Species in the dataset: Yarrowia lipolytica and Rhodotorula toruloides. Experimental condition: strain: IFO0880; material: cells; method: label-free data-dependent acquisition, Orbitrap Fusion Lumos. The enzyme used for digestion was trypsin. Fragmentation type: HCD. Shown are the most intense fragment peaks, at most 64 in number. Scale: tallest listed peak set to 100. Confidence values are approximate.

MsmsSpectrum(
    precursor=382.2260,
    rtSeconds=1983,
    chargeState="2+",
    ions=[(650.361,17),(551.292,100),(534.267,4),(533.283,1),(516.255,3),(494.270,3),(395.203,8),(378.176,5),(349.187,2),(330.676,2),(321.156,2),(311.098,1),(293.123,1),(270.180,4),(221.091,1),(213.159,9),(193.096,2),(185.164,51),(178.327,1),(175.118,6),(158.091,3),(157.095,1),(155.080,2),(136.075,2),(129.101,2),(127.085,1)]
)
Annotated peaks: 129.101 (int. VG-CO), 136.075 (Y immonium), 157.095 (int. VG), 158.091 (y1-NH3), 175.118 (y1), 185.164 (a2), 193.096 (int. GY-CO), 213.159 (b2), 221.091 (int. GY), 270.180 (b3), 321.156 (y2-NH3), 378.176 (y3-NH3), 395.203 (y3), 494.270 (y4), 534.267 (y5-NH3), 551.292 (y5), 650.361 (y6)
Top hit: LVGVGYR [confident, 99%]
Cleavages seen: 5 of 6
Residues the ladder does not order: G5-Y6